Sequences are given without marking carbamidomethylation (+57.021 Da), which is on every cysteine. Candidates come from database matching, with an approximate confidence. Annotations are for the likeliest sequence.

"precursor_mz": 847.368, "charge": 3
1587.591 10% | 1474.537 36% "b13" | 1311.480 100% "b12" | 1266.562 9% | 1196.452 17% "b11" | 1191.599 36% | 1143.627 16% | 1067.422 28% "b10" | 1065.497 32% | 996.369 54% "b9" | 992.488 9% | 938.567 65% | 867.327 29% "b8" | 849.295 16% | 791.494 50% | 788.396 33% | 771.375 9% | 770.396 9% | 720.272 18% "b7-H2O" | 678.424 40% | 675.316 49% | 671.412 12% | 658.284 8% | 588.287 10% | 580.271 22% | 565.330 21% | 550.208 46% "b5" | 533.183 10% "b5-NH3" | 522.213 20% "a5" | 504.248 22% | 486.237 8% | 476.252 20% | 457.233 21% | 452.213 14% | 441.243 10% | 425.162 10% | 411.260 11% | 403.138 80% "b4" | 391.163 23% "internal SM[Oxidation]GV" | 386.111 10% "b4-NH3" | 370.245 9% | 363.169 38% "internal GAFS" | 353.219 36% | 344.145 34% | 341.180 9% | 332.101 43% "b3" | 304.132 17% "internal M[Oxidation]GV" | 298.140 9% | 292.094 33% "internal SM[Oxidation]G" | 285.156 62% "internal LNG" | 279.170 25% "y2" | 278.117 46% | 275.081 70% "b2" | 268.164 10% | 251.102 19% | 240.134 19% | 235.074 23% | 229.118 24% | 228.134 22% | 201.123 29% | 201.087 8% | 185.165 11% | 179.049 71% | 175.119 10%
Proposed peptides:
1) NCGAFSTEEAEDYLSM[Oxidation]GVLNGLF: 0.99
Formula: C109H162N26O40S2; Monoisotopic mass: 2539.0883 Da; Measured neutral mass: 2539.082 Da; Residues the ladder does not order: N1-C2, S6-E8, L14-G21, L22-F23

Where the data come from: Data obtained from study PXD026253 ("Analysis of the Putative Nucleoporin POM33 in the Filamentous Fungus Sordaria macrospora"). Source species: Sordaria macrospora. Recorded for this sample: material: mycelium; medium: biomalt maize medium (BMM), liquid; time: 3 days growth; extract: anti-TagRFP-T pulldown, in-gel tryptic digest. Cleaved with trypsin. MS used: Q Exactive HF. The software merged each recognised isotope cluster into one peak at charge 1.